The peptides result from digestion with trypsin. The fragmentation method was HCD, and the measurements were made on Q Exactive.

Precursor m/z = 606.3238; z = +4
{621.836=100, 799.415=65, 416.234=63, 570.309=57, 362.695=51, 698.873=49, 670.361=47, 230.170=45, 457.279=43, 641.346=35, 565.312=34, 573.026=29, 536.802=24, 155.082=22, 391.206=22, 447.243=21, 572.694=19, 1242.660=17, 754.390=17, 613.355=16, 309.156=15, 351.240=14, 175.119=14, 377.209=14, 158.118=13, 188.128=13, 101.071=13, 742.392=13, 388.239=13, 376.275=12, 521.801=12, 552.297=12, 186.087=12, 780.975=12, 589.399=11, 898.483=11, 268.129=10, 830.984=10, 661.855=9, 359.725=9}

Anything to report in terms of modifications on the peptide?
Affirmative: a TMT 6/10/11-plex tag on the N-terminus, oxidation on P12 and a TMT 6/10/11-plex tag on K20.

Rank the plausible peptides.
(tmt)-GEPGATGVQGPP(ox)GPAGEEGK(tmt)R (high, 90%)

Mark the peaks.
Imm-Q = 101.071 | internal PG = 155.082 | y1 = 175.119 | internal QG = 186.087 | tag ion = 230.170 | internal GPP(ox) = 268.129 | y4++ = 359.725 | y9+++ = 377.209 | a2 = 388.239 | b2 = 416.234 | y11+++ = 447.243 | y8++ = 536.802 | b4-H2O = 552.297 | y9++ = 565.312 | b4 = 570.309 | y3 = 589.399 | y10++ = 621.836 | b5 = 641.346 | y11-NH3++ = 661.855 | y11++ = 670.361 | y12++ = 698.873 | b6 = 742.392 | y13-NH3++ = 754.390 | b7 = 799.415 | b8 = 898.483 | y10 = 1242.660

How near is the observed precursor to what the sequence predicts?
We calculate m/z 606.3236, so the error is +0.3 ppm.

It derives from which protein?
Collagen alpha-1(I) chain (Col1a1, P11087), residues 438 to 458.

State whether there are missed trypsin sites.
It contains 1, located after K20.

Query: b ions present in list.
b2, b4, b5, b6, b7 and b8.